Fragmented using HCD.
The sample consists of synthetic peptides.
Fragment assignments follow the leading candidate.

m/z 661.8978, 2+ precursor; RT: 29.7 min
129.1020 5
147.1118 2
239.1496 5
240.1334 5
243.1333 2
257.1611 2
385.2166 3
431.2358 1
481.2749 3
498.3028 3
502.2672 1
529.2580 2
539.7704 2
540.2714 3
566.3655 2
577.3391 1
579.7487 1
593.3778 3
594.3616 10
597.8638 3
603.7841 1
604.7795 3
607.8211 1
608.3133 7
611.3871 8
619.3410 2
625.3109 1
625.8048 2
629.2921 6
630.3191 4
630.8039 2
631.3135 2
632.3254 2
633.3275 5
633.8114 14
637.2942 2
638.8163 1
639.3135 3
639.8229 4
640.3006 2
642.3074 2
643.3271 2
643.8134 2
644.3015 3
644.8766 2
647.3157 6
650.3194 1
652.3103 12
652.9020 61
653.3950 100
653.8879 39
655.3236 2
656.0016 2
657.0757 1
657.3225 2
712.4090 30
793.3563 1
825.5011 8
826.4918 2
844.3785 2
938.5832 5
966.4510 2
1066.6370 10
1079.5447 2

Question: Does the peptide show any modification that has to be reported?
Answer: None to report.

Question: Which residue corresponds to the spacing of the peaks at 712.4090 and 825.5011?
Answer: Taking the difference yields 113.0921, in agreement with leucine or isoleucine (L/I), residue mass 113.0841.

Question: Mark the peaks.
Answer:
- 431.24: y4
- 502.27: y5 +A
- 712.41: y7 +PL
- 825.50: y8 +L
- 938.58: y9 +L
- 1066.64: y10 +Q
- 597.86: y11^2 +K
- 257.16: b2 +QK
- 385.22: b3 +Q
- 498.30: b4 +L
- 611.39: b5 +L
- 239.15: b2-18
- 240.13: b2-17
- 481.27: b4-17
- 593.38: b5-18
- 594.36: b5-17

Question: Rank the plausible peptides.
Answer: QKQLLPLAAGQR [99%]

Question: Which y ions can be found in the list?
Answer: y4, y5, y7, y8, y9, y10 and y11.

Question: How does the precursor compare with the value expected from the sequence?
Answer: The m/z should be 661.8988 in theory, so the error is -1.5 ppm.